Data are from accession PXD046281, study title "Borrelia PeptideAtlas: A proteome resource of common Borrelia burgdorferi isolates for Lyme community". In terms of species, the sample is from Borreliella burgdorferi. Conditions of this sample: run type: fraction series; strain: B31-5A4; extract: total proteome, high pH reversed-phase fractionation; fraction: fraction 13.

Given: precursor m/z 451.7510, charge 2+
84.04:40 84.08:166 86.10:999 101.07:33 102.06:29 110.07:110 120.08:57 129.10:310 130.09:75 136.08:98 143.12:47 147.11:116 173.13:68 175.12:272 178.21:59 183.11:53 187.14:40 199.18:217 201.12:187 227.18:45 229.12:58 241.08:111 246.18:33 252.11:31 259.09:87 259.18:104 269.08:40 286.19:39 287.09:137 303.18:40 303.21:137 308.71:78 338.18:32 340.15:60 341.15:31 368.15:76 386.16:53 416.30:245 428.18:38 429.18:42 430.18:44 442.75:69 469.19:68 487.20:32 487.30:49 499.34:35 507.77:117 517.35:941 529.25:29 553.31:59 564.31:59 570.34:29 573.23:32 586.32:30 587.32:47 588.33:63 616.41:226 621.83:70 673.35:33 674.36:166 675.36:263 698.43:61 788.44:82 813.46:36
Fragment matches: 86.10 imm L/I | 517.35 y_4 | 129.10 y_1-H2O | 416.30 y_3 | 616.41 y_5 | 201.12 int. VT | 84.08 imm K-NH3 | 303.21 y_2 | 287.09 b_2 | 147.11 y_1 | 259.18 y_4++ | 259.09 a_2 | 308.71 y_5++ | 368.15 b_3-H2O | 130.09 y_1-NH3 | 442.75 precursor-H2O++ | 469.19 b_4-H2O | 173.13 int. VT-CO | 229.12 int. EV | 183.11 int. VT-H2O | 386.16 b_3 | 269.08 b_2-H2O | 84.04 imm E-H2O | 286.19 y_2-NH3 | 499.34 y_4-H2O | 487.20 b_4 | 102.06 imm E
Ranking:
* (ac)-DEVTIRK, 99%
PTMs: acetylation on the N-terminus
Molecular formula: C38H67N11O14
Intensity explained: 63%
Bond coverage: 5 of 6
Stretches of unproven order: D1-E2